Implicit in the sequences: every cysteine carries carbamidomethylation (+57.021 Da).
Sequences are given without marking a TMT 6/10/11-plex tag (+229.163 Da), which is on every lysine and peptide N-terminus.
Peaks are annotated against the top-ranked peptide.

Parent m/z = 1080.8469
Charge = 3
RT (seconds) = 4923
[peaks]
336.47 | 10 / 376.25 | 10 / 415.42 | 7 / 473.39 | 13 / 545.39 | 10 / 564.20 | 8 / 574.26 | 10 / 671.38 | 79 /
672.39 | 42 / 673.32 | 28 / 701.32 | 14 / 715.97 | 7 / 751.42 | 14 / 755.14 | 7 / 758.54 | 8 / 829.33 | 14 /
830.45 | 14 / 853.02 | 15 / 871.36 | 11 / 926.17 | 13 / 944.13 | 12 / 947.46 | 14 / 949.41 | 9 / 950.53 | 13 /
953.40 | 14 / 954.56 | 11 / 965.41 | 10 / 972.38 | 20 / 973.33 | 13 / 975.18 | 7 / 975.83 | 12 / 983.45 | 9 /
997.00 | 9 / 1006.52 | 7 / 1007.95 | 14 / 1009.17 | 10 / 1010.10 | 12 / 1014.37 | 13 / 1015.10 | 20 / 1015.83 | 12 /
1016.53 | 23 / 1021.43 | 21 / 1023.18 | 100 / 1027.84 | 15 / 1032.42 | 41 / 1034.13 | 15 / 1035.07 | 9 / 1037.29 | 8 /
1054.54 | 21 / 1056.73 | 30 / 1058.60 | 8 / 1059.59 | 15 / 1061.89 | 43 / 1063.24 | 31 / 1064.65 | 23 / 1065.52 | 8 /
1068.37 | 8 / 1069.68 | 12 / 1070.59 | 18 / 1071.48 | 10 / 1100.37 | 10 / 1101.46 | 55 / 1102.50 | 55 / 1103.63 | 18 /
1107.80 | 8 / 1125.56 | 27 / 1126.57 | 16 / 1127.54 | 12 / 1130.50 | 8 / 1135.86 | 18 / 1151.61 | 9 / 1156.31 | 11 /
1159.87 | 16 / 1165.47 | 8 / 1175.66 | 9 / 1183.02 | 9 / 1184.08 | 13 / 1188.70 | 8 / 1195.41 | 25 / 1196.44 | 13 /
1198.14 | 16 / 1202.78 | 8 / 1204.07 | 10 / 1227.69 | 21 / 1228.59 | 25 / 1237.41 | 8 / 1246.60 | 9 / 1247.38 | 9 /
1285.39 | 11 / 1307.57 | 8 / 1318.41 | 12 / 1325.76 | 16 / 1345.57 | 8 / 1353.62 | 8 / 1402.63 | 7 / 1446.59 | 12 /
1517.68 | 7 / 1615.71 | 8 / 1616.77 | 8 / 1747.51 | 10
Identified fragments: 376.25 is y1 +K | 574.26 is y3 +PT | 671.38 is y4 +P | 953.40 is y6 +TT[Phospho] | 1068.37 is y7 +D | 1125.56 is y8 +G | 1070.59 is y18^2 | 871.36 is b6 | 972.38 is b7 +T | 1101.46 is b8 +E | 1402.63 is b11 +PGM[Oxidation] | 1023.18 is b17^2 | 1058.60 is b18^2 +A | 1307.57 is y10-18 | 1237.41 is b10-18 | 949.41 is b16-18^2 | 1285.39 is b22^2 or b23-98^2 | 672.39 is y4 13C | 973.33 is b7 13C | 1126.57 is y8 13C
Possible identities:
#1 EADQPTTEPGM[Oxidation]VLDSVEAGDTT[Phospho]PPTK	80%
#2 EADQPTTEPGM[Oxidation]VLDSVEAGDT[Phospho]TPPTK	15%
The peaks do not settle the modification site.
Taxon: Homo sapiens
Measured neutral mass: 3239.519 Da

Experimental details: The specimen is from Homo sapiens. Recorded for this sample: strain: HEK293T; material: cells; extract: phosphopeptide enrichment (Fe-NTA); fraction: 3. Proteolysis: trypsin. MS2 spectra: CID, acquired on Orbitrap Fusion Lumos. Expect fragment mass errors of up to 0.5 m/z.